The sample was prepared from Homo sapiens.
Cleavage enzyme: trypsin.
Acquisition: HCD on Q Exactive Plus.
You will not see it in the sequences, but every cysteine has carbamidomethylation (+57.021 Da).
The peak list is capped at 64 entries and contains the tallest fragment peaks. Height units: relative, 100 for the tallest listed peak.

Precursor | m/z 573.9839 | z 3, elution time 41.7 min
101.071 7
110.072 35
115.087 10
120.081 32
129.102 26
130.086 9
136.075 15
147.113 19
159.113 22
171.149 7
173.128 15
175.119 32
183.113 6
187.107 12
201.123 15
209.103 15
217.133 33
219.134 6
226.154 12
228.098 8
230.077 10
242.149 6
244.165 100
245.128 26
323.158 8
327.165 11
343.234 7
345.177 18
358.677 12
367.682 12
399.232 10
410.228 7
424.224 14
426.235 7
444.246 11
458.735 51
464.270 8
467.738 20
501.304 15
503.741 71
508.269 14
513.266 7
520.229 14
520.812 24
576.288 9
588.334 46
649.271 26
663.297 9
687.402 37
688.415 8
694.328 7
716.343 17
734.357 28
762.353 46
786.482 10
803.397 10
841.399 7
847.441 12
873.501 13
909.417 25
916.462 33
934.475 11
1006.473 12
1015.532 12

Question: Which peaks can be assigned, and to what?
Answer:
m/z 110.072: imm. H
m/z 129.102: y1-H2O
m/z 130.086: y1-NH3
m/z 147.113: y1
m/z 159.113: int. SV-CO
m/z 173.128: a2
m/z 183.113: b2-H2O
m/z 187.107: int. SV
m/z 201.123: b2
m/z 226.154: y2-H2O
m/z 242.149: y5-H2O++
m/z 244.165: y2
m/z 323.158: b6-H2O++
m/z 343.234: y3
m/z 345.177: int. VSSA
m/z 358.677: b7-H2O++
m/z 367.682: b7++
m/z 424.224: b8++
m/z 458.735: b9-H2O++
m/z 467.738: b9++
m/z 501.304: y5
m/z 508.269: b10-H2O++
m/z 576.288: b5
m/z 588.334: y6
m/z 687.402: y7
m/z 716.343: b7-H2O
m/z 734.357: b7
m/z 847.441: b8
m/z 873.501: y9
m/z 916.462: b9-H2O
m/z 934.475: b9
m/z 1015.532: b10-H2O

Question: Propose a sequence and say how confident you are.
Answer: LSHHTSALSVVSSAVPK - 99%

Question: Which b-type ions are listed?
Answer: b2, b5, b7, b8 and b9.

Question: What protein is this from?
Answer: GPI inositol-deacylase (PGAP1, Q75T13), residues 259 to 275.